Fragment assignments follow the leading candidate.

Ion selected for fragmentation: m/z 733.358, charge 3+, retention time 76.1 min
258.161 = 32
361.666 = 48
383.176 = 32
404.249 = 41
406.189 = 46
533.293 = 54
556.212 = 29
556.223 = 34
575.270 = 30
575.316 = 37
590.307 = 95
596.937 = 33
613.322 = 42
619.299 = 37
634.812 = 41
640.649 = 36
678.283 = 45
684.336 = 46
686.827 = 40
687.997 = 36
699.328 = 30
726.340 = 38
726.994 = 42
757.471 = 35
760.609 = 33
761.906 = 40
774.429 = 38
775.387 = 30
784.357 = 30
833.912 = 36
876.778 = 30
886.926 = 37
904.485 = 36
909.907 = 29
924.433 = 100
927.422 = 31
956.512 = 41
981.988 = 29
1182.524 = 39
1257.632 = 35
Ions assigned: 404.249 [y4], 533.293 [y5 +E], 590.307 [y6 +G], 774.429 [y8 +AL], 406.189 [b7(2+)], 924.433 [b8 +I], 1182.524 [b10 +EE], 1257.632 [y12-NH3]
Peptide matches: {"VHEENTTIEELEALGESLGK": "very likely, 90%"}
Elemental formula: C93H152N24O37
Monoisotopic mass: 2197.0750 Da
Matched intensity: 28%
Protein match: Pre-mRNA-splicing factor 18 (PRPF18, Q99633)
Organism: Homo sapiens
Neutral mass: 2197.052 Da
Stretches of unproven order: V1-T7, L11-E12, A13-L14, S17-K20

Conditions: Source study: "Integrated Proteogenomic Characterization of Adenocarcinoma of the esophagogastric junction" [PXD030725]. The sample was obtained from Homo sapiens. The digestion used trypsin. The spectra were recorded on autoflex.